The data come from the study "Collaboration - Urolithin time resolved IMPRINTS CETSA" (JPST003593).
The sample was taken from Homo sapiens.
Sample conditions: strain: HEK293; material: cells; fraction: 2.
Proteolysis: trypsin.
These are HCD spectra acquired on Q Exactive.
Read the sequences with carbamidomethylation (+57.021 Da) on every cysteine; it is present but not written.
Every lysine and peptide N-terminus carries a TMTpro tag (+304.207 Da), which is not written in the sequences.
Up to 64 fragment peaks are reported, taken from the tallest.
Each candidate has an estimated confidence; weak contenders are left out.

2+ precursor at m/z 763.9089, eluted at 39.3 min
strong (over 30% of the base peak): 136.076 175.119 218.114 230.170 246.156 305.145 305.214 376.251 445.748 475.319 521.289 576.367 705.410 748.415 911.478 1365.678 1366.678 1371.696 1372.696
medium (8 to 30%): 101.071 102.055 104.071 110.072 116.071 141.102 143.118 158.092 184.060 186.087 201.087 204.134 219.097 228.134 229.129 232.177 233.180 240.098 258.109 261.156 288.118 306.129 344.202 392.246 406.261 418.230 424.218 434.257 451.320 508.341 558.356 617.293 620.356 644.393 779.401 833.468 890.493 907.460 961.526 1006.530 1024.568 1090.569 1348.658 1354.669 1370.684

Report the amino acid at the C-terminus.
R, arginine.

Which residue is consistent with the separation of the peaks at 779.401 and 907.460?
The residue matching the gap of 128.059 is glutamine (Q), residue mass 128.059.

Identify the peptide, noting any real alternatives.
#1 SEVQYIQEAR: 99%

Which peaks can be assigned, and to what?
246.156: y2 | 175.119: y1 | 748.415: b4 | 136.076: imm(Y) | 911.478: b5 | 521.289: b2 | 305.214: tag ion | 620.356: b3 | 101.071: imm(Q) | 1006.530: y8 | 158.092: y1-NH3 | 102.055: imm(E) | 779.401: y6 | 907.460: y7 | 392.246: b1 | 1024.568: b6 | 229.129: y2-NH3